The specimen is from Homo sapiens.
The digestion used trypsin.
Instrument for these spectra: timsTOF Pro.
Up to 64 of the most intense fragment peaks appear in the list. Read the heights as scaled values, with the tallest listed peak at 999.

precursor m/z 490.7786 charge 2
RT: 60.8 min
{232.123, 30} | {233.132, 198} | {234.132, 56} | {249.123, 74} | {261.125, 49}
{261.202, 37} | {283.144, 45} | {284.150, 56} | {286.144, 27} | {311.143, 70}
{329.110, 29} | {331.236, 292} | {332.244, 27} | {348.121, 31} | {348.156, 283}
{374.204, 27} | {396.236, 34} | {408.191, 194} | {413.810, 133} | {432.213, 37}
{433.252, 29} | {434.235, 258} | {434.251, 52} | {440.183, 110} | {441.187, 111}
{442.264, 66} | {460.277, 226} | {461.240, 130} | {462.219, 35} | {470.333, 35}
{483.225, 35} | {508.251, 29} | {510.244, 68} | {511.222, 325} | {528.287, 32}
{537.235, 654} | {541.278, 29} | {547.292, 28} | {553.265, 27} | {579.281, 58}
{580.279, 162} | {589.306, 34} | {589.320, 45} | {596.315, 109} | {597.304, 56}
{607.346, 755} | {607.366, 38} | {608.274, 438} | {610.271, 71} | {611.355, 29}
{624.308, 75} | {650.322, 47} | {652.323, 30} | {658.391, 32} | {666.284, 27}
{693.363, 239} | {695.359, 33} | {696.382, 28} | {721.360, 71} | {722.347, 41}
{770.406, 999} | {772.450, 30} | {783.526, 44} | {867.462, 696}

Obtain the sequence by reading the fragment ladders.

The precursor ion at m/z 490.7786 carries charge 2+, so its neutral mass is 979.543 Da.

y-ion series, C-terminus onward, starting at 19.018 (water plus a proton):
y 331.236: +312.218 = possibly R + R
y 460.277: +129.041 = E
y 607.346: +147.069 = F
y 770.406: +163.060 = Y
y 867.462: +97.056 = P
From the end of the y ladder to the whole peptide (MH+): 113.09 = L/I

b ions read from the N-terminal end; the starting point is a proton (1.007):
b 374.204: +373.197 = an unread stretch
b 650.322: +276.118 = a mass that would fit E + F
b 721.360: +71.038 = A
Gap between the last b ion and the whole peptide (MH+, less water): 241.18 = a mass that would fit K + L/I

These singly charged ions give only part of the sequence: LPYFEA[gap 241.18]. L = Leu or Ile.

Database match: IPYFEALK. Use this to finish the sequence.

241.18 = LK (calculated 241.179)
Whole peptide: calculated 979.538 Da, measured 979.543.

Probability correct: 0.99
Matched peaks: 770.406: y6+; 607.346: y5+; 867.462: y7+; 537.235: internal PYFE; 608.274: internal PYFEA; 511.222: internal YFEA; 331.236: y3+; 348.156: internal FEA; 434.235: y7++; 693.363: a6+; 460.277: y4+; 408.191: internal PYF; 461.240: internal FEAL; 440.183: internal YFE; 721.360: b6+; 442.264: y4-H2O+; 261.125: internal PY; 650.322: b5+; 374.204: b3+